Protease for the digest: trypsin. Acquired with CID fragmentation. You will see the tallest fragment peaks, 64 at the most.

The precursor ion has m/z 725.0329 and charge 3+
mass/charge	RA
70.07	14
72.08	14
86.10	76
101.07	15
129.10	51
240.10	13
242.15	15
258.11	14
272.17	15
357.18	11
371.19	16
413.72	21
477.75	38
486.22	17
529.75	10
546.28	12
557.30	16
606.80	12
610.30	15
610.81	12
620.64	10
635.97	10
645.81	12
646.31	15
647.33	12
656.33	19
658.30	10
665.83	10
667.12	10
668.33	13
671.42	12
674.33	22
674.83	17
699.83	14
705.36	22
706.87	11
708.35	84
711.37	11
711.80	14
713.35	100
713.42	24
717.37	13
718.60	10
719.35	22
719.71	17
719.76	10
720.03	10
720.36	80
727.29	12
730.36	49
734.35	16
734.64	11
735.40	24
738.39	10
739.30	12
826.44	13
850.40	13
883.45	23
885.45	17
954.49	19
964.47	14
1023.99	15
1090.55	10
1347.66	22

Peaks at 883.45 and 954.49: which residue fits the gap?
A residue mass of 71.04, that of alanine (A), matches the observed gap of 71.04.

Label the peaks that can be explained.
486.22 → y(4)
656.33 → y(6) +GI
713.35 → y(7) +G
357.18 → y(7)++
826.44 → y(8) +I
413.72 → y(8)++
883.45 → y(9) +G
954.49 → y(10) +A
477.75 → y(10)++
557.30 → b(5)
720.36 → b(6) +Y
1090.55 → b(9) +ELQ
610.30 → b(10)++ +E
645.81 → b(11)++ +A
1347.66 → b(12) +G
674.33 → b(12)++
964.47 → b(18)++
719.35 → precursor-NH3+++
240.10 → int(QE-H2O)
242.15 → int(LQ)
258.11 → int(QE)
371.19 → int(ELQ)
72.08 → V immonium
86.10 → L/I immonium
101.07 → Q immonium
646.31 → b(11)++ iso1

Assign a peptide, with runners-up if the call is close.
KSQNVYELQEAGIGGICHAR
How sure: 0.99
Other possibilities: -

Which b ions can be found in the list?
b5, b6, b9, b10, b11, b12 and b18.

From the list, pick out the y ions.
y4, y6, y7, y8, y9 and y10.

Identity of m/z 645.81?
The ion at m/z 645.81 is b(11)++, corresponding to the first 11 residues (KSQNVYELQEA), charge 2+.

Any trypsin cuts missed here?
It contains 1, located after K1.